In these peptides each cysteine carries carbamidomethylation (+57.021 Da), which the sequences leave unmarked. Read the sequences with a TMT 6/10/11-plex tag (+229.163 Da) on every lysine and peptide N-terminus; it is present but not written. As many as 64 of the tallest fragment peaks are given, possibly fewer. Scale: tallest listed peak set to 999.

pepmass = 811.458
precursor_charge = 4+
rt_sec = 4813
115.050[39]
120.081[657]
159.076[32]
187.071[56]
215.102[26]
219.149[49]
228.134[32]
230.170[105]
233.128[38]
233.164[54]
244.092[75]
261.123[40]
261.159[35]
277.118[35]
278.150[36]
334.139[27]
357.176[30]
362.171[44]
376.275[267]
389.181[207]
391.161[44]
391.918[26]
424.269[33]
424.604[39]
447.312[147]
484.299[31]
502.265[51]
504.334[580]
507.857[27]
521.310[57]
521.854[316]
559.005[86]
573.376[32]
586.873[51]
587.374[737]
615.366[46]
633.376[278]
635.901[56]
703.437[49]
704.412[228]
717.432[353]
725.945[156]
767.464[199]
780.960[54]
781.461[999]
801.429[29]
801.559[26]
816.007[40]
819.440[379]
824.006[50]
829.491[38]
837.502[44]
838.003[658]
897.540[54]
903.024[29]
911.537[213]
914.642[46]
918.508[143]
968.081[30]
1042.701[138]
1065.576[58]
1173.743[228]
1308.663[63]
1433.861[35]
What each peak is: 376.275 (y1), 447.312 (y2), 504.334 (y3), 633.376 (y4), 704.412 (y5), 819.440 (y6), 918.508 (y7), 1065.576 (y8), 1308.663 (y11), 801.559 (b3), 914.642 (b4), 1042.701 (b5), 521.854 (b5 2+), 1173.743 (b6), 587.374 (b6 2+), 635.901 (b7 2+), 1433.861 (b8), 717.432 (b8 2+), 781.461 (b9 2+), 838.003 (b10 2+), 911.537 (b11 2+), 968.081 (b12 2+), 615.366 (y4-H2O), 801.429 (y6-H2O), 829.491 (b10-NH3 2+), 903.024 (b11-NH3 2+), 115.050 (internal GG), 159.076 (internal GE-CO), 187.071 (internal GE), 215.102 (internal VD), 228.134 (internal IGG), 233.128 (internal PY-CO), 233.164 (internal LF-CO), 244.092 (internal GGE), 261.123 (internal PY), 261.159 (internal LF), 277.118 (internal EF), 334.139 (internal GEF), 357.176 (internal IGGE), 362.171 (internal FVD), 389.181 (internal PYQ), 391.161 (internal GGEF), 502.265 (internal PYQL), 120.081 (imm F), 230.170 (cleaved tag)
Match: KLTLQMPYQLFIGGEFVDAEGAK
Conf.: 0.99
Formula: C142[13C]12H243N30[15N]3O40S
Monoisotopic mass: 3241.8029 Da
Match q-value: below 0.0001
Species: Mus musculus

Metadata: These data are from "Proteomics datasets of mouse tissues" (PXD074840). The sample derives from Mus musculus. Sample conditions: strain: C57BL/6N; sex: male and female mixed in TMT set. Proteins were digested with trypsin. How were the spectra acquired? On Orbitrap Exploris 240, using HCD.